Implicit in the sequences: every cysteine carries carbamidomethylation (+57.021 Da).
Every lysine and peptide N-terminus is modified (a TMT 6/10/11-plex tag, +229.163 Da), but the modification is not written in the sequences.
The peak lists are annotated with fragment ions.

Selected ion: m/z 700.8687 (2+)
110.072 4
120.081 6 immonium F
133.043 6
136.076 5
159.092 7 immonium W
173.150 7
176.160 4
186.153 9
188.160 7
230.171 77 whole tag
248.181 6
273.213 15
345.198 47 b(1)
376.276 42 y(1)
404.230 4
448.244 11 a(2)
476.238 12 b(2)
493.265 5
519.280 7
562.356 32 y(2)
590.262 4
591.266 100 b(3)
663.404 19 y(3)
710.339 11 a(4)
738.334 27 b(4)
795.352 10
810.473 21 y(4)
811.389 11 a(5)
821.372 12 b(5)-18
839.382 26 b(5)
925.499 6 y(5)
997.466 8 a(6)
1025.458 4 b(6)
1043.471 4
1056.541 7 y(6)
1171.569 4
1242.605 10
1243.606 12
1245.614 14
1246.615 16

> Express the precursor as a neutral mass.
(m/z − 1.00728) × 2 = 1399.723 Da.

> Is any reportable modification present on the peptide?
Yes, the peptide has deamidation on N3.

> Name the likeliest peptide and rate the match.
DMN[+0.9840]FTWK [0.99]

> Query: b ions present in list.
b1, b2, b3, b4, b5 and b6.

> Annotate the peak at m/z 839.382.
The peak at m/z 839.382 is b(5): the first 5 residues (DMNFT), charge 1+.

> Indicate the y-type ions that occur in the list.
y1, y2, y3, y4, y5 and y6.

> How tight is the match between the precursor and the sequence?
Theory gives m/z 700.8679; the error is then +1.2 ppm.